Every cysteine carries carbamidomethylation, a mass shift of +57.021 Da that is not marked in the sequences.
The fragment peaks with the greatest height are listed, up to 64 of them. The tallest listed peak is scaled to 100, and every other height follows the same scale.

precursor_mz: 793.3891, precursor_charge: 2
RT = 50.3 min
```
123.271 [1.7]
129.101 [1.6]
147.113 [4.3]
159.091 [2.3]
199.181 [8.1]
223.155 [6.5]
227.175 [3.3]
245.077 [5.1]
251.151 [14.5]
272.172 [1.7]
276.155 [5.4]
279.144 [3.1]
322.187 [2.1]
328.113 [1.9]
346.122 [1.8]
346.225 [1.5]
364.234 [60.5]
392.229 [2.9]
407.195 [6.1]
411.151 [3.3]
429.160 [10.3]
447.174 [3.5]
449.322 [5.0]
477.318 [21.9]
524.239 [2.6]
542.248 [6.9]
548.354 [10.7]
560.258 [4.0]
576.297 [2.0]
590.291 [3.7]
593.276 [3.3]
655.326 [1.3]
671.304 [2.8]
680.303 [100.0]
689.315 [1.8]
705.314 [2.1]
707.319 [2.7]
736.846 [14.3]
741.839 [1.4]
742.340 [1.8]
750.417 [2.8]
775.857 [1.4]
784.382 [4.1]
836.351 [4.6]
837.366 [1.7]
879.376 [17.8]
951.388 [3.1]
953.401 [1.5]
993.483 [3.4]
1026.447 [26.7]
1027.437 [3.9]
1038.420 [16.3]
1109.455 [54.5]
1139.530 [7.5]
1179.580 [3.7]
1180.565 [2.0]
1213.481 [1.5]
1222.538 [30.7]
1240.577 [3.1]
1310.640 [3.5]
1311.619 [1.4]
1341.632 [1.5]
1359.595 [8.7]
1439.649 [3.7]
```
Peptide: IIHIASDENWMEK - 0.99
Mods: none; Calculated monoisotopic mass: 1584.7606 Da; Precursor mass error: +1.9 ppm; Share of listed intensity explained: 76%; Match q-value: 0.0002; Source protein: Pre-mRNA-splicing factor cwf28 (cwf28, O43031); Location: 55-67; Protein's organism: Schizosaccharomyces pombe; Neutral mass: 1584.764 Da; Order not fixed by the main ion series: none
Peak identities: 680.303 = y11++, 364.234 = b3+, 1109.455 = y9+, 1222.538 = y10+, 477.318 = b4+, 1038.420 = y8+, 251.151 = internal IH, 736.846 = y12++, 548.354 = b5+, 1359.595 = y11+, 199.181 = a2+, 223.155 = internal IH-CO, 407.195 = y3+, 276.155 = y2+, 245.077 = internal DE, 449.322 = a4+, 836.351 = y6+, 147.113 = y1+, 784.382 = prec-H2O++, 590.291 = b10++, 1179.580 = b10+, 1439.649 = b12+, 227.175 = b2+, 593.276 = y4+, 951.388 = y7+, 750.417 = b7+, 671.304 = y11-H2O++, 707.319 = y5+, 159.091 = imm(W), 322.187 = internal HIA, 689.315 = y5-H2O+, 129.101 = y1-H2O+, 346.225 = b3-H2O+

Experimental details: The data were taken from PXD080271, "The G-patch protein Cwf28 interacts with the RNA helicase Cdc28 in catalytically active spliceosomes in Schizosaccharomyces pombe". The biological material was derived from Schizosaccharomyces pombe. Sample conditions: strain: h- cwf28-TAP::KanMX4; genotype: Cwf28 C-terminally TAP-tagged; material: tandem affinity purification eluate from cells; treatment: bait: Cwf28-TAP; medium: YE + 5S, 32 °C; extract: tandem affinity purification, tryptic digest. The proteins underwent trypsin digestion. Fragment spectra were generated by HCD and measured on LTQ Orbitrap Elite.